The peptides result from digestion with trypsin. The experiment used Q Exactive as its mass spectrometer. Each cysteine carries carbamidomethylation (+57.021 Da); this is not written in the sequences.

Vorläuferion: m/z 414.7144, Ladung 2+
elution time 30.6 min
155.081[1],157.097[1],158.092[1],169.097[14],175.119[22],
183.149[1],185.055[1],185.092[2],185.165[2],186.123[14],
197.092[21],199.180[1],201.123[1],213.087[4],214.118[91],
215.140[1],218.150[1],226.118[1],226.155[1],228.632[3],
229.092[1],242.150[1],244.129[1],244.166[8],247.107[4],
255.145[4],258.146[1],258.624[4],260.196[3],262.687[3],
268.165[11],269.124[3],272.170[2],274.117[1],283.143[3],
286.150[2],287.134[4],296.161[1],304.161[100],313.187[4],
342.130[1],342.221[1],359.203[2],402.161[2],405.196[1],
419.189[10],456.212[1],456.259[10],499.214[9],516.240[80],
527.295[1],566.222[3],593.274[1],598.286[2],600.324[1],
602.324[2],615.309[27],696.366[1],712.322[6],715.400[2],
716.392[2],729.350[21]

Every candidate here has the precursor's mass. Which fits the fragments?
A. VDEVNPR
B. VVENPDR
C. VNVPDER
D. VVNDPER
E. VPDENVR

C

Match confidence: near certain
Fragment matches:
175.119	y1 +R
304.161	y2 +E
419.189	y3 +D
516.240	y4 +P
258.624	y4^2
615.309	y5 +V
729.350	y6 +N
214.118	b2 +VN
313.187	b3 +V
158.092	y1-NH3
286.150	y2-H2O
287.134	y2-NH3
402.161	y3-NH3
499.214	y4-NH3
598.286	y5-NH3
712.322	y6-NH3
197.092	b2-NH3
296.161	b3-NH3
186.123	a2
185.092	int(PD-CO)
213.087	int(PD)
342.130	int(PDE)